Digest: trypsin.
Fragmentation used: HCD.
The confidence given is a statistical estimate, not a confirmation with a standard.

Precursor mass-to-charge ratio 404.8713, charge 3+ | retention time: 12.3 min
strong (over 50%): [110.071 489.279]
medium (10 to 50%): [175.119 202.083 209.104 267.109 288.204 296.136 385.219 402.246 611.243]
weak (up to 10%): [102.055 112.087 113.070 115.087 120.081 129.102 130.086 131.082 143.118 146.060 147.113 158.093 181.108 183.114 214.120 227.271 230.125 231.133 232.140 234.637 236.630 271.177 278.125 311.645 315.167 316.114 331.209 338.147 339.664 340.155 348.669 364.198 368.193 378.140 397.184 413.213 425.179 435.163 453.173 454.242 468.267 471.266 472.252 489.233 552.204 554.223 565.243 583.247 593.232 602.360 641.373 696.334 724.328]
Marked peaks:
| m/z | ion |
|---|---|
| 175.12 | y1+ +R |
| 288.20 | y2+ +L |
| 402.25 | y3+ +N |
| 489.28 | y4+ +S |
| 602.36 | y5+ +L |
| 296.14 | b3+ +SAH |
| 425.18 | b4+ +E |
| 554.22 | b5+ +E |
| 611.24 | b6+ +G |
| 724.33 | b7+ +L |
| 158.09 | y1-NH3+ |
| 271.18 | y2-NH3+ |
| 385.22 | y3-NH3+ |
| 471.27 | y4-H2O+ |
| 472.25 | y4-NH3+ |
| 236.63 | y4-NH3++ |
| 641.37 | y6-H2O+ |
| 278.13 | b3-H2O+ |
| 593.23 | b6-H2O+ |
| 131.08 | a2+ |
| 397.18 | a4+ |
| 583.25 | a6+ |
| 696.33 | a7+ |
| 181.11 | internal-AH-CO |
| 202.08 | internal-SN |
| 209.10 | internal-AH |
| 267.11 | internal-HE |
| 315.17 | internal-LSN |
| 316.11 | internal-EEG |
| 338.15 | internal-AHE |
| 453.17 | internal-HEEG |
| 102.06 | imm E |
| 110.07 | imm H |
| 112.09 | imm R-NH3 |
Leading candidate: SAHEEGLSNLR
Confidence in the match: firm
Could also be: none close
Mods: none
Calculated monoisotopic mass: 1211.5895 Da
Matched intensity: 75%
Cleavages seen: 8 of 10
Peptide ends: one end was not made by the enzyme
Residues whose order the peaks leave open: S1-H3